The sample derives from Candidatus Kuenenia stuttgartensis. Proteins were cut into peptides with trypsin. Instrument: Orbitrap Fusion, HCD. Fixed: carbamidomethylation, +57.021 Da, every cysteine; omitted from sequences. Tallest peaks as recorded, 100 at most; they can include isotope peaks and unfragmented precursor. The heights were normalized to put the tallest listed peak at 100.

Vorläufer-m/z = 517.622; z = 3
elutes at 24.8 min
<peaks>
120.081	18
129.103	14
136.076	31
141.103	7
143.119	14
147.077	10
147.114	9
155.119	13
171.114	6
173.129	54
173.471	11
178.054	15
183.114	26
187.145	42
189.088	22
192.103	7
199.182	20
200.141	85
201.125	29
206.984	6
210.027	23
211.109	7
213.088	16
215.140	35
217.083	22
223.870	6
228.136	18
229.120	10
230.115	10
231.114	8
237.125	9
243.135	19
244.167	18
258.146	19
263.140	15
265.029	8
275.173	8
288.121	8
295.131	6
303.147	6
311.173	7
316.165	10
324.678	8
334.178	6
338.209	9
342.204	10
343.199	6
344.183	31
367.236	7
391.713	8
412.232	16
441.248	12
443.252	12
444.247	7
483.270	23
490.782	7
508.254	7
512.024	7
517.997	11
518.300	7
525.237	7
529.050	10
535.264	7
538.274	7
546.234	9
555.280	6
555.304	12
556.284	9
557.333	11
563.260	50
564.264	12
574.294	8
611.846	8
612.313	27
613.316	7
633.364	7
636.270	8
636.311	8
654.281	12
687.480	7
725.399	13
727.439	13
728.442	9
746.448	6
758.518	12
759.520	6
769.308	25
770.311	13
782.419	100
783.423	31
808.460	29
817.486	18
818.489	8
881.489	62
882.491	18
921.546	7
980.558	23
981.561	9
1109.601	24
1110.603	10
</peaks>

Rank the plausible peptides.
* NLTLEVVGLEAHQK (prob. 99%)

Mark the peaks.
[(129.103, "y1-H2O"), (147.114, "y1"), (200.141, "a2"), (211.109, "b2-NH3"), (228.136, "b2"), (258.146, "y2-NH3"), (275.173, "y2"), (311.173, "b3-H2O"), (342.204, "LEV internal"), (344.183, "TLE internal"), (391.713, "y7²⁺"), (412.232, "y3"), (441.248, "y8²⁺"), (443.252, "TLEV internal"), (483.270, "y4"), (490.782, "y9²⁺"), (555.304, "y10²⁺"), (611.846, "y11²⁺"), (612.313, "y5"), (613.316, "y5 isotope"), (725.399, "y6"), (782.419, "y7"), (783.423, "y7 isotope"), (808.460, "b8-H2O"), (881.489, "y8"), (882.491, "y8 isotope"), (921.546, "b9-H2O"), (980.558, "y9"), (981.561, "y9 isotope"), (1109.601, "y10"), (1110.603, "y10 isotope")]

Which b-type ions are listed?
b2.

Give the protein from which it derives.
Putative membrane protein (KsCSTR_05260, Q1Q050, Kuenenia stuttgartiensis), residues 526 to 539 (other genes whose proteins hold it: 1).

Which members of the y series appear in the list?
y1, y2, y3, y4, y5, y6, y7, y8, y9, y10 and y11.

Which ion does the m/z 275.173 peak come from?
The identity of the m/z 275.173 peak is y2: the last 2 residues (QK), charge 1+.